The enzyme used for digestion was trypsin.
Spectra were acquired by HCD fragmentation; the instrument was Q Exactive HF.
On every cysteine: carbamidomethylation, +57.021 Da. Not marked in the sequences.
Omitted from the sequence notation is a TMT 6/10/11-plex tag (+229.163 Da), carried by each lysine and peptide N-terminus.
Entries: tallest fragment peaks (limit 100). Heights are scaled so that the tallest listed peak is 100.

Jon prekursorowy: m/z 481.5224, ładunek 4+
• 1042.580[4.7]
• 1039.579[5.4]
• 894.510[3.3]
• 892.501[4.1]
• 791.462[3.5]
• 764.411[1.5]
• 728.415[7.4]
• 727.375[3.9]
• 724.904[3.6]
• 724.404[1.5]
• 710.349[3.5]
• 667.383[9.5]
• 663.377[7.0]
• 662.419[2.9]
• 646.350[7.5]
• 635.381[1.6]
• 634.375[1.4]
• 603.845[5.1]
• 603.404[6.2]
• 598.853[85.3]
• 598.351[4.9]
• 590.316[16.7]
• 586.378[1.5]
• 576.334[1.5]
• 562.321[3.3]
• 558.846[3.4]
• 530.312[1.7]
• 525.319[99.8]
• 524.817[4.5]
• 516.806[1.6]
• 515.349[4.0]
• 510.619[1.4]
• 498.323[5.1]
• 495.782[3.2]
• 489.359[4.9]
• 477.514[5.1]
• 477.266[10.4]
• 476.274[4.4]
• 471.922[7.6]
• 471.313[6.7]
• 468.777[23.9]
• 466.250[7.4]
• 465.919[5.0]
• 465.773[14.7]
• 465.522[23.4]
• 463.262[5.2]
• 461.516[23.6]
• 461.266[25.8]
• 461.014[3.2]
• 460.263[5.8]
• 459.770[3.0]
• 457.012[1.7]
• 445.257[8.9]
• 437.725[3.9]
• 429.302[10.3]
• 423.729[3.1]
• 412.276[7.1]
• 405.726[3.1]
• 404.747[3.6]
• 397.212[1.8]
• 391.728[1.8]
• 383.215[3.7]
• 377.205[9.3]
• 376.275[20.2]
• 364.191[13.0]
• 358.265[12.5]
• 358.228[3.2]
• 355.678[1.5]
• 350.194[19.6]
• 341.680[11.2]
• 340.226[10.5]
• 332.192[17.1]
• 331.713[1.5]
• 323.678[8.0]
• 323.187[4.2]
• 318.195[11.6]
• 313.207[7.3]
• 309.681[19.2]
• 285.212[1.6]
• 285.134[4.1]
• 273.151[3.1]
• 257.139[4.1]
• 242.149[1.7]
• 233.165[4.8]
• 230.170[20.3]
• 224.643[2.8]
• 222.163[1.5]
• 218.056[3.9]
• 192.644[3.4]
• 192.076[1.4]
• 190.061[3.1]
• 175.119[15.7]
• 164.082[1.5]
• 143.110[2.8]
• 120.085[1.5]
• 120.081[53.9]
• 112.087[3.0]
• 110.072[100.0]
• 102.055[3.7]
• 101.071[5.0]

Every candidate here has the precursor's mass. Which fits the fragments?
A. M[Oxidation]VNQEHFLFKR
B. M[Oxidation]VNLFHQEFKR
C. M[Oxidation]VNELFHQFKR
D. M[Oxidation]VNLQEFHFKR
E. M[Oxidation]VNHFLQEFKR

E - M[Oxidation]VNHFLQEFKR. Matches (b and y ions) = 8 for A, 10 for B, 8 for C, 8 for D and 15 for E.

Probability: 0.99
Annotation: 110.072 [immonium H] | 525.319 [y_6^2] | 598.853 [y_7^2] | 120.081 [immonium F] | 468.777 [y_5^2] | 465.522 [prec-64^4] | 230.170 [whole tag] | 590.316 [b_3] | 175.119 [y_1] | 465.773 [prec-64^4 isotope] | 364.191 [b_4^2] | 340.226 [y_3^2] | 477.266 [prec-17^4] | 667.383 [y_8^2] | 377.205 [b_1] | 445.257 [y_8^3] | 412.276 [b_2-64] | 663.377 [b_4-64] | 460.263 [y_5-17^2] | 477.514 [prec-17^4 isotope] | 101.071 [immonium Q] | 476.274 [b_2] | 257.139 [HF-28 internal] | 285.134 [HF internal] | 515.349 [y_2-17] | 437.725 [b_5^2] | 727.375 [b_4] | 102.055 [immonium E] | 404.747 [y_4^2] | 791.462 [y_4-17] | 710.349 [b_4-17] | 562.321 [a_3] | 459.770 [y_5-18^2] | 112.087 [immonium R-17] | 662.419 [y_3-17] | 242.149 [LQ internal] | 516.806 [y_6-17^2] | 724.404 [y_9^2] | 355.678 [b_4-17^2] | 331.713 [y_3-17^2] | 634.375 [EFK internal]